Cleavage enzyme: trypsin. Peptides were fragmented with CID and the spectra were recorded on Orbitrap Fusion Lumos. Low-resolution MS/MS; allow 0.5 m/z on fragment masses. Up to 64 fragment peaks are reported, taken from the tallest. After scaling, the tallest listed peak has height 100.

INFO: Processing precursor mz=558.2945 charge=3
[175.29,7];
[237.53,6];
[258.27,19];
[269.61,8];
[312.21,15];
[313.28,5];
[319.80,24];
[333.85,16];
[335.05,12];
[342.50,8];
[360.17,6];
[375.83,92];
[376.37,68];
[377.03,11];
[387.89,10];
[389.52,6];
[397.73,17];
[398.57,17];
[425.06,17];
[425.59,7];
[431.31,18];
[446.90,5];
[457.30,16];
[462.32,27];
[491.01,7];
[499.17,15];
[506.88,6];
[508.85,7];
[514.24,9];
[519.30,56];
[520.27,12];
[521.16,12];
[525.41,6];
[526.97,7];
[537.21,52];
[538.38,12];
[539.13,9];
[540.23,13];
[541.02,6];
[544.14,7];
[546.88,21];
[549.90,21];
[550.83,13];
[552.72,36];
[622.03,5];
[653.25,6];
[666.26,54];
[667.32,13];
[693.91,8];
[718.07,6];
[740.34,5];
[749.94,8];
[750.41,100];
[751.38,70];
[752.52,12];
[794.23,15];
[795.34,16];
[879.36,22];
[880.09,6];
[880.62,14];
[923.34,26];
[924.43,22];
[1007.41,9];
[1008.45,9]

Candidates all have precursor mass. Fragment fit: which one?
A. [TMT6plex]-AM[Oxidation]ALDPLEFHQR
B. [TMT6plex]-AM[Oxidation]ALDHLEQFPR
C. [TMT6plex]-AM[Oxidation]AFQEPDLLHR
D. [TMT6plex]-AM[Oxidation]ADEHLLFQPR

C, peptide [TMT6plex]-AM[Oxidation]AFQEPDLLHR. Matched b and y ions per candidate: 4 for A, 6 for B, 15 for C and 6 for D.

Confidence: very strong, 99%
Marked peaks: 312.21: y2; 425.06: y3; 269.61: y4²⁺; 653.25: y5; 750.41: y6; 375.83: y6²⁺; 879.36: y7; 1007.41: y8; 519.30: b3; 666.26: b4; 794.23: b5; 923.34: b6; 462.32: b6²⁺; 749.94: b11²⁺; 521.16: y4-NH3; 667.32: b4+i